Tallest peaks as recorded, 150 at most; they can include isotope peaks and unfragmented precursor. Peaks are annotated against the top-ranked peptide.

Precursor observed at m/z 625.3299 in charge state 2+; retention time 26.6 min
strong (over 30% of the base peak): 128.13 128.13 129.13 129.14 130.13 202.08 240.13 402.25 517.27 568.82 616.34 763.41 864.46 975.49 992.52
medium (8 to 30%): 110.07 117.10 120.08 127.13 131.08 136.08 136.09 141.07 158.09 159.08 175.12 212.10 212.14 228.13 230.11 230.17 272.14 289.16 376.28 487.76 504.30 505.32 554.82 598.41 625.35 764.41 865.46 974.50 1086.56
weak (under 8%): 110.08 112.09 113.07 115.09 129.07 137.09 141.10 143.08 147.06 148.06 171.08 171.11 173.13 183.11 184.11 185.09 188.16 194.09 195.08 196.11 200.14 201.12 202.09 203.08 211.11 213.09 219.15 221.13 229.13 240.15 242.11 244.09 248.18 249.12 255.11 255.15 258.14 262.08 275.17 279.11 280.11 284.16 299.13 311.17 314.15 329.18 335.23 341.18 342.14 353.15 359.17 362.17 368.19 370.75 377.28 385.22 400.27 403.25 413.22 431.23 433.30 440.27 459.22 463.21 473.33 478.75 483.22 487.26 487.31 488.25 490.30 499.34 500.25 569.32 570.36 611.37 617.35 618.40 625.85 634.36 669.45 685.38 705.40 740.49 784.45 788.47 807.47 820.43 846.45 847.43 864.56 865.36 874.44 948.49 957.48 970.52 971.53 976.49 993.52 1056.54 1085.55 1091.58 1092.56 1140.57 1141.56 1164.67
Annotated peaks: 175.12 = y(1) +R; 289.16 = y(2) +N; 402.25 = y(3) +L; 517.27 = y(4) +D; 616.34 = y(5) +V; 763.41 = y(6) +F; 864.46 = y(7) +T; 992.52 = y(8) +Q; 1091.58 = y(9) +V; 159.08 = b(2) +GT; 258.14 = b(3) +V; 158.09 = y(1)-NH3; 272.14 = y(2)-NH3; 385.22 = y(3)-NH3; 500.25 = y(4)-NH3; 846.45 = y(7)-H2O; 847.43 = y(7)-NH3; 974.50 = y(8)-H2O; 975.49 = y(8)-NH3; 487.76 = y(8)-H2O^2; 141.07 = b(2)-H2O; 240.13 = b(3)-H2O; 368.19 = b(4)-H2O; 173.13 = int. TV-CO; 183.11 = int. TV-H2O; 200.14 = int. VQ-CO; 201.12 = int. TV; 212.10 = int. QT-H2O; 221.13 = int. TF-CO; 228.13 = int. VQ; 230.11 = int. QT; 249.12 = int. TF; 311.17 = int. TVQ-H2O; 329.18 = int. TVQ; 362.17 = int. FVD; 112.09 = R-NH3 immonium; 120.08 = F immonium; 127.13 = reporter ion; 128.13 = reporter ion; 128.13 = reporter ion; 129.13 = reporter ion; 129.14 = reporter ion; 130.13 = reporter ion; 403.25 = y(3) iso1; 488.25 = y(8)-H2O^2 iso1; 617.35 = y(5) iso1; 764.41 = y(6) iso1; 865.46 = y(7) iso1; 976.49 = y(8)-NH3 iso1; 993.52 = y(8) iso1
Best hit: GTVQTFVDLNR, firm, 99%
Formula: C54H88N16O18
Calculated mass: 1248.6463 Da
Share of listed intensity explained: 59%
Bonds covered: 9 of 10
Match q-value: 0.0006
Observed mass: 1248.645 Da
Order not fixed by the main ion series: G1-T2

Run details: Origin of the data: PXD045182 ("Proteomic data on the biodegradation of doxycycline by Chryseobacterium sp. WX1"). Derived from Chryseobacterium sp. P567. The peptides come from proteins digested with trypsin. Instrument: Orbitrap Exploris 480; fragmentation: HCD.